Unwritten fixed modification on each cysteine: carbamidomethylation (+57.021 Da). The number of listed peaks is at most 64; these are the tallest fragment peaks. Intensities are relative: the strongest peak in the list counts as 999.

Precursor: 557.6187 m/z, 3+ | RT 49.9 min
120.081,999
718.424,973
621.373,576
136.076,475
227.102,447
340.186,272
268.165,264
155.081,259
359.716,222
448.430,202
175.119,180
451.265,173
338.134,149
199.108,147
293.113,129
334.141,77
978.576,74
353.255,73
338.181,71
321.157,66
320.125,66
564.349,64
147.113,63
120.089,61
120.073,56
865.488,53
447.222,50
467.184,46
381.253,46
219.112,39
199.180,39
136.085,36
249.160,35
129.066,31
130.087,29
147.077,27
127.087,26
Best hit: SSYEPELFPGLIYR (confident)
Modified residues: none | Theoretical neutral mass: 1669.8352 Da | Intensity explained: 87% | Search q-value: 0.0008 | Termini: one end was not made by the enzyme
Identified fragments: 120.081 is imm(F), 127.087 is internal PG-CO, 136.076 is imm(Y), 147.077 is a2, 155.081 is internal PG, 175.119 is y1, 199.108 is internal EP-CO, 227.102 is internal EP, 268.165 is internal PGL, 293.113 is internal YE, 320.125 is b3-H2O, 321.157 is y2-NH3, 338.134 is b3, 338.181 is y2, 340.186 is internal PEL, 359.716 is y6++, 451.265 is y3, 564.349 is y4, 621.373 is y5, 718.424 is y6, 865.488 is y7, 978.576 is y8

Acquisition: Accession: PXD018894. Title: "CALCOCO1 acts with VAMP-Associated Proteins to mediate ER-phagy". Sample from Homo sapiens. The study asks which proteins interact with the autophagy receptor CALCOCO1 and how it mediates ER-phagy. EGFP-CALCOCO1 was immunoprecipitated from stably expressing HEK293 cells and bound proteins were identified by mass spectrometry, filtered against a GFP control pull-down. The sample: strain: Flp-In T-REx HEK293; material: cell lysate; genotype: stable expression of EGFP-CALCOCO1; treatment: bait: EGFP-CALCOCO1; extract: GFP immunoprecipitate. Digestion was done with trypsin. Instrument used: Q Exactive. Fragmentation used: HCD.